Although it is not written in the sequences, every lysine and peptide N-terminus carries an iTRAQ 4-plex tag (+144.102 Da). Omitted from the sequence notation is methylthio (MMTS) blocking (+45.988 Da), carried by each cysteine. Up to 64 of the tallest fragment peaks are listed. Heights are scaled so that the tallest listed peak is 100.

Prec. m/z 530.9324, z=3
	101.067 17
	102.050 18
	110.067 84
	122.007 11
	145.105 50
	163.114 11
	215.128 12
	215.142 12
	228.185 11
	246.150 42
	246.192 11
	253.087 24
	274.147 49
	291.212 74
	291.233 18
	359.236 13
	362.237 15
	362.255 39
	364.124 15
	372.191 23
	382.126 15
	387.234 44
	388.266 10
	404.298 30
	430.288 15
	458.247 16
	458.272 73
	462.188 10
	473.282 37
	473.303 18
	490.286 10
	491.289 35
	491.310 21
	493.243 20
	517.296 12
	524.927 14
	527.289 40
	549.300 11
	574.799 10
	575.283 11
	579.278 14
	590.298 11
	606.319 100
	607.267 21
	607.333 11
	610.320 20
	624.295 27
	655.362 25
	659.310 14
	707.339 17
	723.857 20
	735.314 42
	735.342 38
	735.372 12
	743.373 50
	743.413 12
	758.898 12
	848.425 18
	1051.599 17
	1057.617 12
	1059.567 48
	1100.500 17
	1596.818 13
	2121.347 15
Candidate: ELACQIHDEAK
Confidence in the match: 0.99
Close rivals: n/a
Formula: C61[13C]6H111N17[15N]2O21S2; Monoisotopic mass: 1589.7785 Da; Precursor error: -2.0 ppm; Bonds covered: 10 of 10; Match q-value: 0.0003
Peaks accounted for: 246.15 (y3²⁺) | 274.15 (b1) | 291.21 (y1) | 359.24 (a2) | 362.26 (y2) | 372.19 (y5²⁺) | 387.23 (b2) | 458.27 (b3) | 473.28 (y3-H2O) | 491.29 (y3) | 493.24 (b7²⁺) | 524.93 (precursor-H2O³⁺) | 606.32 (y4) | 607.27 (b4) | 735.34 (b5) | 743.37 (y5) | 848.43 (b6) | 1100.50 (b8)

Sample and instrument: The sample under study is from Arabidopsis thaliana. Cleaved with trypsin. Mass spectrometer used: TripleTOF 5600.